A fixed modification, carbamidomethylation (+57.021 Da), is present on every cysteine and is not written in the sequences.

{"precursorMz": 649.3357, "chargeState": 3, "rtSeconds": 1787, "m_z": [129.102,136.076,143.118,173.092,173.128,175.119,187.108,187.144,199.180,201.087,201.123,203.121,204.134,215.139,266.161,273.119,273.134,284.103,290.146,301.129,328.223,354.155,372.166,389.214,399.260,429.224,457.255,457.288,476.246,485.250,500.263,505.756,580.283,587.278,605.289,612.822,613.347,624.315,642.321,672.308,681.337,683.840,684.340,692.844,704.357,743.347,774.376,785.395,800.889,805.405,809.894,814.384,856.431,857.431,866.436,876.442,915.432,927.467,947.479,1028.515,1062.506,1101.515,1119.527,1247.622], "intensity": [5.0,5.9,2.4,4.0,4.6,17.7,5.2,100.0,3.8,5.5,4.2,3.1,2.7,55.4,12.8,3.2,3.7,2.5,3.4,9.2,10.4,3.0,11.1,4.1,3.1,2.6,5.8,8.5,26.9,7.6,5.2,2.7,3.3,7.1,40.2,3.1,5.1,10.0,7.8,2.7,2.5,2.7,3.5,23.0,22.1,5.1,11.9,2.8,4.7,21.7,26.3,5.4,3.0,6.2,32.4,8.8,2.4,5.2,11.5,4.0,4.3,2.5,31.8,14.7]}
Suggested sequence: TLIAYHKGDAATVESVDR (0.99)
PTMs: none; Molecular formula: C84H136N24O29; Precursor error: -2.7 ppm; Protein match: Hydrogenase-1 large chain (hyaB, P0ACD8); Position in protein: 416-433; Precursor neutral mass: 1944.985 Da
Ions assigned:
175.119: y1+
290.146: y2+
389.214: y3+
476.246: y4+
605.289: y5+
704.357: y6+
805.405: y7+
876.442: y8+
947.479: y9+
1062.506: y10+
1119.527: y11+
1247.622: y12+
624.315: y12++
692.844: y13++
774.376: y14++
809.894: y15++
866.436: y16++
215.139: b2+
328.223: b3+
399.260: b4+
500.263: b9++
273.119: y2-NH3+
587.278: y5-H2O+
1101.515: y11-H2O+
683.840: y13-H2O++
800.889: y15-H2O++
857.431: y16-H2O++
612.822: b12-H2O++
187.144: a2+
173.092: internal AT
173.128: internal TV-CO
187.108: internal SV
201.123: internal TV
266.161: internal HK
273.134: internal YH-CO
301.129: internal YH
372.166: internal AYH
429.224: internal YHK
485.250: internal IAYH
136.076: imm. Y
684.340: y13-H2O++ isotope

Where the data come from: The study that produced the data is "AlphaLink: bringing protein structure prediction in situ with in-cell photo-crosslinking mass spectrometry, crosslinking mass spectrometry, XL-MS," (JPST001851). Sample from Escherichia coli. The sample: run type: fraction series; strain: K12; material: cells; treatment: photo-leucine labelling and in-cell UV crosslinking; dose: 0.75 mM photo-leucine; time: 22 h growth; medium: M9 minimal medium with 0.2% glucose; extract: membrane fraction, crosslinked peptides enriched by SCX and SEC; fraction: SCX20_SEC10. Protease: trypsin. Instrument: Orbitrap Fusion Lumos.